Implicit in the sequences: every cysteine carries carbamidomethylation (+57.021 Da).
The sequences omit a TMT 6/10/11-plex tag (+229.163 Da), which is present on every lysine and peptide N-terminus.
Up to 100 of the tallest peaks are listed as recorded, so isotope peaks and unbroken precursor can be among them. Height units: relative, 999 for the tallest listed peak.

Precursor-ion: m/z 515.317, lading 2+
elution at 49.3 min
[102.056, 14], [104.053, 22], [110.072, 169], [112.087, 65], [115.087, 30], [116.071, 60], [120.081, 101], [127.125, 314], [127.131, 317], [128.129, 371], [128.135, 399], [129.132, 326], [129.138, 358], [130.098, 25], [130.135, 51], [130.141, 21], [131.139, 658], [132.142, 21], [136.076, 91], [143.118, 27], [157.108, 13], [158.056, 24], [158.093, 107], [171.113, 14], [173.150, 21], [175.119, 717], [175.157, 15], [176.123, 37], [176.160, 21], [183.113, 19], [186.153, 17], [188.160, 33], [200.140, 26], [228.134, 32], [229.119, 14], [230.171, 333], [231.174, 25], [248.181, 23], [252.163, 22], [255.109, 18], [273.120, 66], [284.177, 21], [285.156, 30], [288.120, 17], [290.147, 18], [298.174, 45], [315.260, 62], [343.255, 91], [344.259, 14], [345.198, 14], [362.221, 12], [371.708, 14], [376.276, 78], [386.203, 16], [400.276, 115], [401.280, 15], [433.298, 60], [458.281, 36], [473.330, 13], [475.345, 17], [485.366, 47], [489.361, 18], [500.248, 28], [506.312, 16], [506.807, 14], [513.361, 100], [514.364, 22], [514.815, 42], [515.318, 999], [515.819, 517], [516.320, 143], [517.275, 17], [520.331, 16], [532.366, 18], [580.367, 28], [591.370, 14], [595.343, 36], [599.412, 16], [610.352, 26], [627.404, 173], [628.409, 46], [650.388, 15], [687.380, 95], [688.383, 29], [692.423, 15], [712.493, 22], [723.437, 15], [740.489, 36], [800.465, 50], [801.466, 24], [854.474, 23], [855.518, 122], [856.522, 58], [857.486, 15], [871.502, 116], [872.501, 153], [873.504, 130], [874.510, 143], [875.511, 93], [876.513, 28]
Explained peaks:
mz,ion
175.119,y1 +R
290.147,y2 +D
517.275,y4 +NL
687.380,y6 +GI
343.255,b1 +L
400.276,b2 +G
513.361,b3 +I
627.404,b4 +N
740.489,b5 +L
855.518,b6 +D
157.108,y1-H2O
158.093,y1-NH3
273.120,y2-NH3
386.203,y3-NH3
500.248,y4-NH3
315.260,a1
485.366,a3
599.412,a4
712.493,a5
506.312,precursor-H2O++
506.807,precursor-NH3++
515.318,precursor++
143.118,internal GI-CO
171.113,internal GI
200.140,internal IN-CO
228.134,internal IN
229.119,internal LD
285.156,internal GIN
112.087,imm. R-NH3
230.171,tag ion
127.125,tag reporter
127.131,tag reporter
128.129,tag reporter
128.135,tag reporter
129.132,tag reporter
129.138,tag reporter
130.135,tag reporter
130.141,tag reporter
131.139,tag reporter
132.142,tag reporter isotope
176.123,y1 isotope
231.174,tag ion isotope
344.259,b1 isotope
401.280,b2 isotope
514.364,b3 isotope
515.819,precursor++ isotope
516.320,precursor++ 2nd isotope
628.409,b4 isotope
688.383,y6 isotope
856.522,b6 isotope
Peptide call: LGINLDR
ID confidence: confident
Theoretical neutral mass: 1028.6181 Da | Species: Oreochromis niloticus | Neutral mass: 1028.619 Da

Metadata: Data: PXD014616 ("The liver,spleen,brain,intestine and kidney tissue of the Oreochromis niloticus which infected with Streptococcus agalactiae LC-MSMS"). The sample under study is from Oreochromis niloticus niloticus. The sample: fraction: 5. For digestion, trypsin was used. Peptides were fragmented with HCD and the spectra were recorded on Q Exactive.